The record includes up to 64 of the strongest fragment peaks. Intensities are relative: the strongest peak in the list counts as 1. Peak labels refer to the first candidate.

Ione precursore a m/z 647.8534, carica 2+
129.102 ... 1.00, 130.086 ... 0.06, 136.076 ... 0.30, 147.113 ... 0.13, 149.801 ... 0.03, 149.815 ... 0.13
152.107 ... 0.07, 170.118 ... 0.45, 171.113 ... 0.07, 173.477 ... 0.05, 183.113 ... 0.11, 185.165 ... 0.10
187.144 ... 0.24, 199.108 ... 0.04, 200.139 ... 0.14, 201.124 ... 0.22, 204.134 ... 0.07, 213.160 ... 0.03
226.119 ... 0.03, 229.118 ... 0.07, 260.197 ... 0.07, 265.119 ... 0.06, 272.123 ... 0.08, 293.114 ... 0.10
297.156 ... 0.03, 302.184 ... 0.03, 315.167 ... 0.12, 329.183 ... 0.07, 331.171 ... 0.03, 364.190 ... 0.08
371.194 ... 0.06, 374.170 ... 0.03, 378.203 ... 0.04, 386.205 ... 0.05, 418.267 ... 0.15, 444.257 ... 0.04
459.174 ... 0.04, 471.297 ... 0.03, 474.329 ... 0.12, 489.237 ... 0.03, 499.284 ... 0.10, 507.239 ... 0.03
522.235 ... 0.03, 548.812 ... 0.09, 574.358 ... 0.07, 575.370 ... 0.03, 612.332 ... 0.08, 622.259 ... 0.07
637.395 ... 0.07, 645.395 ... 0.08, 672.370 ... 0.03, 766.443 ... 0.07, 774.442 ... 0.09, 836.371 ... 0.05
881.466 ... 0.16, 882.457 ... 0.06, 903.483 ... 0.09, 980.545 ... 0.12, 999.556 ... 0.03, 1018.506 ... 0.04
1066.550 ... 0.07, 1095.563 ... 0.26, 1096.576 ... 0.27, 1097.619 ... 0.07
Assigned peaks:
* 147.113 = y1 +K
* 260.197 = y2 +L
* 474.329 = y3 +K[+86.0368]
* 637.395 = y4 +Y
* 766.443 = y5 +E
* 881.466 = y6 +D
* 980.545 = y7 +V
* 1095.563 = y8 +D
* 612.332 = y9++ +K
* 200.139 = b2 +AK
* 315.167 = b3 +D
* 129.102 = y1-H2O
* 130.086 = y1-NH3
* 183.113 = b2-NH3
* 297.156 = b3-H2O
* 459.174 = internal DVDE
* 136.076 = imm(Y)
* 1096.576 = y8 M+1
Rank 1: AKDVDEYK[+86.0368]LK (prob. 0.90)
Error: +8.2 ppm
Intensity explained: 47%
Cleavages seen: 9 of 9
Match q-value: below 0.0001
Measured neutral mass: 1293.692 Da
Order not fixed by the main ion series: none

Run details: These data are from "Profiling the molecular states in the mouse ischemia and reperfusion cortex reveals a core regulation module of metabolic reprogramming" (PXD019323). Taxon: Mus musculus. The protein sample was treated with trypsin for digestion. MS/MS on Q Exactive Plus, fragmentation by HCD.